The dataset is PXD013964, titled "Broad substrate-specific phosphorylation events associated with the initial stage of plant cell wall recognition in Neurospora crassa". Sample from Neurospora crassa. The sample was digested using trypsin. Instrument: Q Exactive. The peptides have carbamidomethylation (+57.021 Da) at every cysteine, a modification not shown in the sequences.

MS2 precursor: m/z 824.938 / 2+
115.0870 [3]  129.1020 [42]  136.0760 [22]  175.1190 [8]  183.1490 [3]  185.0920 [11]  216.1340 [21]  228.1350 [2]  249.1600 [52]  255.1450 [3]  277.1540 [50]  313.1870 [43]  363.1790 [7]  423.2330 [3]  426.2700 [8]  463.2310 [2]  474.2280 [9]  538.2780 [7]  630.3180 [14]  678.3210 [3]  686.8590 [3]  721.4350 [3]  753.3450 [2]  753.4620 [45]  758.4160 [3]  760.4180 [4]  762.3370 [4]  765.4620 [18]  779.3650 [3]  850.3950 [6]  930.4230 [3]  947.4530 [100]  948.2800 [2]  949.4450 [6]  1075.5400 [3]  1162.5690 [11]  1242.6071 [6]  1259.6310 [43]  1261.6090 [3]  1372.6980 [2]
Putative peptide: IYLPSKPATQSSNSR
Certainty: confident, 99%
Modified residues: none; Bonds covered: 10 of 14; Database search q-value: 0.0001; Taxon: Neurospora crassa; Measured neutral mass: 1647.861 Da
Interpreted peaks:
175.1190 y1
463.2310 y4
678.3210 y6
779.3650 y7
850.3950 y8
947.4530 y9
474.2280 y9^2
1075.5400 y10
538.2780 y10^2
1162.5690 y11
1259.6310 y12
630.3180 y12^2
1372.6980 y13
686.8590 y13^2
277.1540 b2
762.3370 y7-NH3
930.4230 y9-NH3
1242.6071 y12-NH3
249.1600 a2
185.0920 int PS
216.1340 int SK
313.1870 int PSK
426.2700 int LPSK
136.0760 immonium Y